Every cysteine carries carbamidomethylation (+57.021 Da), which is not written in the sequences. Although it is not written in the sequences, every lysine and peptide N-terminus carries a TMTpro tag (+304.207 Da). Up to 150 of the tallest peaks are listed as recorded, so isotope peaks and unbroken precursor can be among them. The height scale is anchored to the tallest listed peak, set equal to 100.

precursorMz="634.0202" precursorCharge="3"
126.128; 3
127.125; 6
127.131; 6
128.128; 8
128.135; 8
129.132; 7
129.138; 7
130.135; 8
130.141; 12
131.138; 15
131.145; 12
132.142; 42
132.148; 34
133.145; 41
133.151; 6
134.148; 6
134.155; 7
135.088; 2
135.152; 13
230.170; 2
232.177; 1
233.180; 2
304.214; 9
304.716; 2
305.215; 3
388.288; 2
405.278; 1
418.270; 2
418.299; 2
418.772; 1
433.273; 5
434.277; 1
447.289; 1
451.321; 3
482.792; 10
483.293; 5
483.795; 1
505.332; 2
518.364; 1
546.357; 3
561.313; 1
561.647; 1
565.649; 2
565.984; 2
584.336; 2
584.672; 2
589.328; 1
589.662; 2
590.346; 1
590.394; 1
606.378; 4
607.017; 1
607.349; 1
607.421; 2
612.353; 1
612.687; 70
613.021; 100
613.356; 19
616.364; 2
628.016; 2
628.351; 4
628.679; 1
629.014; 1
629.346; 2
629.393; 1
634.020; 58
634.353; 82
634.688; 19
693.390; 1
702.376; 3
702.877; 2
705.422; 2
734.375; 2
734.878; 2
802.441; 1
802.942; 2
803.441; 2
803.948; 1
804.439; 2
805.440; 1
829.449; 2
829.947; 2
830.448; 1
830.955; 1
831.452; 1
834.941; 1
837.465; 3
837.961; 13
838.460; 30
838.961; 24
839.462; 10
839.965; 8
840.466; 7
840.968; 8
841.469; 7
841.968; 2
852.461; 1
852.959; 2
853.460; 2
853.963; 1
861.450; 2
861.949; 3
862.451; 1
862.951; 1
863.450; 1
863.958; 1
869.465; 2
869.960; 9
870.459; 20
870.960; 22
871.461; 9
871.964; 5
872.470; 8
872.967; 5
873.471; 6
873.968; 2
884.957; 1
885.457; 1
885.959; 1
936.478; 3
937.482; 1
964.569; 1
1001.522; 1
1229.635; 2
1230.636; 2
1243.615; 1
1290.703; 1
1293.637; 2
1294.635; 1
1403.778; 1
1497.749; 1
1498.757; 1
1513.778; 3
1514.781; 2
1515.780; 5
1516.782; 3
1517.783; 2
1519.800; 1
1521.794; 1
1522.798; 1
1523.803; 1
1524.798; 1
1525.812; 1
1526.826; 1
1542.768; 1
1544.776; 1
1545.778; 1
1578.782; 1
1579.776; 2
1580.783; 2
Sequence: QLM[Oxidation]QDELDRK
ID confidence: 90%
PTMs: oxidation on M3
Precursor mass error: +0.4 ppm
Intensity explained: 69%
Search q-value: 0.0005
Order not fixed by the main ion series: Q4-D5, L7-D8
Matched peaks: 613.021 precursor-64^3 13C; 634.353 precursor^3 13C; 612.687 precursor-64^3; 634.020 precursor^3; 132.142 reporter ion; 133.145 reporter ion; 132.148 reporter ion; 613.356 precursor-64^3 13C2; 634.688 precursor^3 13C2; 131.138 reporter ion; 135.152 reporter ion; 130.141 reporter ion; 131.145 reporter ion; 482.792 y5^2; 304.214 y2^2; 130.135 reporter ion; 128.128 reporter ion; 128.135 reporter ion; 134.155 reporter ion; 129.132 reporter ion; 129.138 reporter ion; 133.151 reporter ion; 134.148 reporter ion; 127.131 reporter ion; 127.125 reporter ion; 483.293 y5^2 13C; 433.273 b1; 628.351 precursor-17^3; 305.215 intact tag; 126.128 reporter ion; 546.357 b2; 936.478 b5; 451.321 y1; 803.441 b4-18; 304.716 y2^2 13C; 418.270 y4^2; 628.016 precursor-18^3; 804.439 b4-18 13C; 1229.635 b8-64; 629.346 precursor-17^3 13C3; 705.422 y3-17; 1230.636 b8-64 13C; 1293.637 b8; 607.421 y2; 405.278 a1; 937.482 b5 13C; 1294.635 b8 13C; 629.014 precursor-17^3 13C2; 1290.703 y8-64; 518.364 a2; 418.772 y4^2 13C; 629.393 b3-64; 693.390 b3; 1001.522 b6-64; 590.394 y2-17; 964.569 y5; 1403.778 y9-64; 805.440 b4-18 13C2; 628.679 precursor-17^3 13C; 434.277 b1 13C; 483.795 y5^2 13C2

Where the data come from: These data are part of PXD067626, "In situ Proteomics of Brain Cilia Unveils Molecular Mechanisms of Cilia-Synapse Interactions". Sample from Mus musculus. Sample conditions: extract: streptavidin-enriched biotinylated proteins; fraction: fraction 4. Digestion enzyme: trypsin. MS2 fragmentation method: HCD.